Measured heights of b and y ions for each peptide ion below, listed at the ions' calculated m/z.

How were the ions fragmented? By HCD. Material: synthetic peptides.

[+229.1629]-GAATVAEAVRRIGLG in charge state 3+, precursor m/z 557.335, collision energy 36
189.1234	11	y2
246.1448	8	y3
287.1917	6	b1
358.2288	6	b2
359.2289	6	y4
421.2720	100	y8(2+)
429.2659	24	b3
485.7932	5	y9(2+)
515.3300	17	y5
530.3136	97	b4
570.8460	5	y11(2+)
578.3378	11	b10(2+)
621.3699	10	y12(2+)
629.3820	62	b5
656.8884	13	y13(2+)
692.4070	8	y14(2+)
700.4191	41	b6
829.4617	38	b7

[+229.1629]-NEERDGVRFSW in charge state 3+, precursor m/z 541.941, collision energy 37
205.0972	34	y1
292.1292	26	y2
344.2131	37	b1
379.7034	11	b4(2+)
437.2168	20	b5(2+)
465.7276	14	b6(2+)
473.2557	100	b2
511.7620	11	y8(2+)
515.2618	17	b7(2+)
576.2833	54	y9(2+)
595.2987	11	y4
602.2983	34	b3
640.8046	26	y10(2+)
666.8466	6	b9(2+)
694.3671	9	y5
710.3625	3	b10(2+)
751.3886	43	y6
866.4155	23	y7
930.4478	3	b6

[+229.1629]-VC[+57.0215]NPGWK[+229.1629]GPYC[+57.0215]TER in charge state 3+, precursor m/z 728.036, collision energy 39
175.1190	100	y1
304.1616	9	y2
329.2386	53	b1
405.2092	6	y3
489.2693	38	b2
565.2399	6	y4
603.3122	66	b3
620.3213	12	y8(2+)
650.8655	41	b7(2+)
679.3762	28	b8(2+)
700.3650	6	b4
713.3610	25	y9(2+)
727.9026	44	b9(2+)
741.8717	6	y10(2+)
757.3864	22	b5
790.3981	56	y11(2+)
809.4342	12	b10(2+)
825.3560	12	y6
847.4196	9	y12(2+)
882.3774	34	y7
889.4496	12	b11(2+)
927.4349	16	y13(2+)
943.4658	6	b6
1004.4947	25	b13(2+)
1425.7146	6	y9

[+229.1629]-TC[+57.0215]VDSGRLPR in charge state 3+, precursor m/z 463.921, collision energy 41
175.1190	34	y1
193.1315	1	y3(2+)
271.1821	2	y4(2+)
272.1717	30	y2
299.6928	4	y5(2+)
331.2179	19	b1
343.2088	100	y6(2+)
385.2558	20	y3
400.7223	2	y7(2+)
450.2565	3	y8(2+)
491.2485	51	b2
503.2529	8	b7(2+)
530.2719	7	y9(2+)
559.7949	1	b8(2+)
590.3170	10	b3
685.4104	4	y6
705.3439	33	b4
792.3759	2	b5
800.4373	2	y7
849.3974	3	b6
899.5057	1	y8
1059.5364	1	y9

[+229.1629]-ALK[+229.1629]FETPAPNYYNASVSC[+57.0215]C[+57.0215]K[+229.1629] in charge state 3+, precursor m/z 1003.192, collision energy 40
301.2073	26	b1
376.2757	46	y1
386.2783	12	b3(2+)
414.2914	17	b2
459.8125	16	b4(2+)
524.3338	76	b5(2+)
536.3064	37	y2
574.8576	57	b6(2+)
623.3840	13	b7(2+)
658.9026	66	b8(2+)
696.3370	30	y3
707.4290	5	b9(2+)
764.4504	43	b10(2+)
771.5493	33	b3
783.3691	100	y4
845.9821	10	b11(2+)
882.4375	31	y5
918.6177	18	b4
969.4695	46	y6
984.5352	5	b13(2+)
1040.5066	28	y7
1047.6603	49	b5
1148.7080	37	b6
1154.5496	27	y8
1245.7607	4	b7
1316.7979	21	b8
1317.6129	9	y9
1480.6761	3	y10

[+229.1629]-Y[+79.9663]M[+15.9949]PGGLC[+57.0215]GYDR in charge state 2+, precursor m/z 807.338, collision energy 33
175.1190	100	y1
290.1459	10	y2
453.2092	3	y3
473.1999	41	b1
510.2307	15	y4
620.2353	22	b2
670.2614	13	y5
783.3454	10	y6
831.3309	8	b5
840.3669	11	y7
897.3883	4	y8
944.4150	15	b6
994.4411	37	y9
1104.4457	6	b7
1141.4764	4	y10
1324.5305	3	b9
1439.5574	15	b10

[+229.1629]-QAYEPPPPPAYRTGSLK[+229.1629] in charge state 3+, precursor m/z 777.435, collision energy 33
358.2288	55	b1
376.2757	19	y1
429.2659	58	b2
445.7847	1	y6(2+)
489.3598	3	y2
576.3918	3	y3
592.3292	50	b3
611.3613	4	y9(2+)
633.4133	7	y4
659.8876	26	y10(2+)
708.4141	48	y11(2+)
721.3718	100	b4
734.4610	13	y5
756.9404	38	y12(2+)
805.4668	20	y13(2+)
818.4246	14	b5
869.9881	2	y14(2+)
890.5621	1	y6
915.4774	3	b6
951.5198	1	y15(2+)
987.0383	3	y16(2+)
1053.6254	2	y7
1124.6625	2	y8
1221.7153	12	y9
1318.7681	24	y10
1415.8208	29	y11
1512.8735	15	y12
1609.9264	13	y13

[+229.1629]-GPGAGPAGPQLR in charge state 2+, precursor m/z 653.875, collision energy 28
175.1190	100	y1
287.1917	100	b1
288.2030	12	y2
441.2659	13	b3
510.7829	44	y11(2+)
512.3030	55	b4
513.3143	12	y4
569.3245	49	b5
570.3358	27	y5
737.4144	63	b7
738.4257	38	y7
794.4358	69	b8
795.4471	64	y8
1019.5472	28	b10
1020.5585	60	y11
1132.6312	34	b11

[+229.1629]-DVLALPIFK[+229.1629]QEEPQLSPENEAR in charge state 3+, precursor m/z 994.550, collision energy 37
175.1190	19	y1
246.1561	27	y2
345.1971	49	b1
358.1721	1	y6(2+)
375.1987	3	y3
444.2656	41	b2
489.2416	17	y4
557.3496	51	b3
618.2842	2	y5
628.3867	100	b4
715.3369	23	y6
728.4706	14	b9(2+)
741.4708	75	b5
792.4999	13	b10(2+)
802.3690	18	y7
838.5236	3	b6
857.0212	19	b11(2+)
915.4531	9	y8
921.5425	32	b12(2+)
942.4866	9	y14(2+)
951.6076	7	b7
970.0688	2	b13(2+)
1016.0209	10	y15(2+)
1034.0981	9	b14(2+)
1043.5116	4	y9
1072.5629	2	y16(2+)
1090.6401	6	b15(2+)
1098.6760	2	b8
1121.0892	36	y17(2+)
1134.1562	5	b16(2+)
1140.5643	59	y10
1177.6313	8	y18(2+)
1213.1499	7	y19(2+)
1247.2039	1	b18(2+)
1269.6069	14	y11
1319.2261	4	y21(2+)
1368.7467	2	b20(2+)
1398.6495	8	y12
1404.2653	3	b21(2+)
1526.7081	8	y13
1883.9661	1	y14

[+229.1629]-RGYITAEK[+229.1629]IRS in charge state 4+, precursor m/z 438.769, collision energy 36
106.0499	3	y1
193.6393	11	b1(2+)
222.1500	11	b2(2+)
262.1510	3	y2
303.6817	8	b3(2+)
360.2237	8	b4(2+)
366.7501	14	y4(2+)
375.2350	3	y3
410.7476	16	b5(2+)
431.2714	16	y5(2+)
446.2661	27	b6(2+)
459.9467	100	b8(3+)
466.7899	41	y6(2+)
497.6414	32	b9(3+)
510.7874	27	b7(2+)
517.3138	92	y7(2+)
573.8558	14	y8(2+)
655.3875	5	y9(2+)
683.8983	5	y10(2+)
689.4164	5	b8(2+)

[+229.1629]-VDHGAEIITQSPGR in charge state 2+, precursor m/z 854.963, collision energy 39
175.1190	15	y1
232.1404	2	y2
329.1932	19	y3
329.2386	23	b1
416.2252	12	y4
444.2656	100	b2
476.2585	15	b7(2+)
532.8005	4	b8(2+)
544.2838	6	y5
581.3245	16	b3
583.3243	2	b9(2+)
633.3335	3	y12(2+)
638.3459	13	b4
645.3315	13	y6
690.8697	3	b11(2+)
709.3831	9	b5
758.4155	11	y7
838.4257	30	b6
871.4996	20	y8
951.5097	18	b7
1000.5422	9	y9
1064.5938	11	b8
1071.5793	11	y10
1128.6007	31	y11
1265.6597	63	y12
1293.7001	2	b10
1380.6866	16	y13

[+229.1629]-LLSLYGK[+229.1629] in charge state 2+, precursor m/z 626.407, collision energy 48
343.2543	100	b1
376.2757	21	y1
433.2972	42	y2
456.3383	47	b2
543.3704	60	b3
596.3605	30	y3
656.4544	15	b4
709.4446	10	y4
796.4766	13	y5
819.5178	4	b5
876.5392	2	b6
909.5607	6	y6

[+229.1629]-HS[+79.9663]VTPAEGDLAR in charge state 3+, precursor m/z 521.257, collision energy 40
175.1190	60	y1
184.1182	11	b1(2+)
246.1561	11	y2
267.6174	18	b2(2+)
317.1516	4	b3(2+)
359.2401	88	y3
367.2291	49	b1
414.7141	32	y8(2+)
416.2018	1	b5(2+)
474.2671	9	y4
531.2885	78	y5
534.2275	6	b2
660.3311	86	y6
731.3682	100	y7
734.3436	2	b4
828.4210	90	y8
902.4335	1	b6
929.4687	2	y9